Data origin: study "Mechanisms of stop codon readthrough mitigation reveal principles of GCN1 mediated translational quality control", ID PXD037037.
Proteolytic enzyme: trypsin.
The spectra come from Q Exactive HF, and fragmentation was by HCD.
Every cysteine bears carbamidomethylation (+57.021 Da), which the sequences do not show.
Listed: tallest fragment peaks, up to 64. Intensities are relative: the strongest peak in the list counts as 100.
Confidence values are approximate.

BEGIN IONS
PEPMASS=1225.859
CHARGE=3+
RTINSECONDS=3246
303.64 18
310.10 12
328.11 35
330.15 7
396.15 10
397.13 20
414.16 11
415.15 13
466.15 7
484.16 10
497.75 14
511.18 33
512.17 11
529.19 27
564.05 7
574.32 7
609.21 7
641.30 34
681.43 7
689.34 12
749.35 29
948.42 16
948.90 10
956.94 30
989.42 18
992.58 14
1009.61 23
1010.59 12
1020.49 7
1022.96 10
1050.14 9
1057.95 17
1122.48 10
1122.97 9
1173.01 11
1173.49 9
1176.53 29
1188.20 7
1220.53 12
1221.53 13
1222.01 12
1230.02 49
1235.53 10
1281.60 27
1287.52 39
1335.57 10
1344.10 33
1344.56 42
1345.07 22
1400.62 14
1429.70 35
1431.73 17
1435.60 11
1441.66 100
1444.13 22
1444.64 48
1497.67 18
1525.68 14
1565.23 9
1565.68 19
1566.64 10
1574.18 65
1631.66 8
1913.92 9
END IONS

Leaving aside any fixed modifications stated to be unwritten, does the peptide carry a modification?
None to report.

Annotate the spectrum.
b3-H2O+ = 310.10, b3+ = 328.11, b4-H2O+ = 397.13, PDSN internal = 414.16, b4+ = 415.15, y8++ = 497.75, b5-H2O+ = 511.18, b5-NH3+ = 512.17, b5+ = 529.19, PYSLL internal = 574.32, b6-NH3+ = 609.21, y11++ = 641.30, PYSLLD internal = 689.34, y13++ = 749.35, y17-NH3++ = 948.42, y17++ = 956.94, b9+ = 989.42, y19++ = 1057.95, y20++ = 1122.48, y21++ = 1173.01, y22-NH3++ = 1221.53, y22++ = 1230.02, y11+ = 1281.60, y23++ = 1287.52, y24-NH3++ = 1335.57, y24++ = 1344.10, y25++ = 1400.62, y26-NH3++ = 1435.60, y26++ = 1444.13, y26++ M+1 = 1444.64, y13+ = 1497.67, y27++ = 1525.68, y28-NH3++ = 1565.68, y28++ = 1574.18, b15-NH3+ = 1631.66

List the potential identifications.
{"DPDSNPYSLLDNTESDQTADTDASESHHSTNRR": "99%"}